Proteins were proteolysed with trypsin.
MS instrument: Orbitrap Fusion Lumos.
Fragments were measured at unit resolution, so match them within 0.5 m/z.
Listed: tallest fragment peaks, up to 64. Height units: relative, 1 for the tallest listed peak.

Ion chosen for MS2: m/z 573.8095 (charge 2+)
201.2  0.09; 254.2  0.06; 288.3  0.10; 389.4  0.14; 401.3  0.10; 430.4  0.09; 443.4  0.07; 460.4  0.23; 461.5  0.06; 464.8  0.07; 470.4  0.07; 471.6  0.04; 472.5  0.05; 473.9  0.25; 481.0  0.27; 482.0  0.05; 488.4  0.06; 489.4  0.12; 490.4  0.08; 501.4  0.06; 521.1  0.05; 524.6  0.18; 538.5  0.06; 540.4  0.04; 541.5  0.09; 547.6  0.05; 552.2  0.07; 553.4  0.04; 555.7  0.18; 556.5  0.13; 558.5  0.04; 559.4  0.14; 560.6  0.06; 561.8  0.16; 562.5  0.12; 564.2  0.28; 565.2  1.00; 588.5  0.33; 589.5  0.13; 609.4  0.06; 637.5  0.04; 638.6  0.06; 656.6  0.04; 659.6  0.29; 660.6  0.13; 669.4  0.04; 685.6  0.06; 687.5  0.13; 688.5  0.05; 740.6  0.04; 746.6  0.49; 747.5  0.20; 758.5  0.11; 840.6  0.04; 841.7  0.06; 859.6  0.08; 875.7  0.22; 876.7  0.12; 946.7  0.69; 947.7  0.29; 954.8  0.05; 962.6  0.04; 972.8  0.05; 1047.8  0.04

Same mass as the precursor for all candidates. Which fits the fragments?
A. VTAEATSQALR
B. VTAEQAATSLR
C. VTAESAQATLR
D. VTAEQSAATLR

Answer C: VTAESAQATLR. Counting the matched b and y ions gives 13 for A, 12 for B, 19 for C and 15 for D.

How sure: 99%
Fragment annotation:
m/z 288.3: y2
m/z 389.4: y3
m/z 460.4: y4
m/z 588.5: y5
m/z 659.6: y6
m/z 746.6: y7
m/z 875.7: y8
m/z 946.7: y9
m/z 473.9: y9++
m/z 524.6: y10++
m/z 201.2: b2
m/z 401.3: b4
m/z 488.4: b5
m/z 559.4: b6
m/z 687.5: b7
m/z 758.5: b8
m/z 859.6: b9
m/z 972.8: b10
m/z 443.4: y4-NH3
m/z 254.2: b3-H2O
m/z 470.4: b5-H2O
m/z 541.5: b6-H2O
m/z 669.4: b7-H2O
m/z 740.6: b8-H2O
m/z 954.8: b10-H2O
m/z 565.2: parent-H2O++
m/z 461.5: y4 13C
m/z 560.6: b6 13C
m/z 589.5: y5 13C
m/z 660.6: y6 13C
m/z 688.5: b7 13C
m/z 747.5: y7 13C
m/z 876.7: y8 13C
m/z 947.7: y9 13C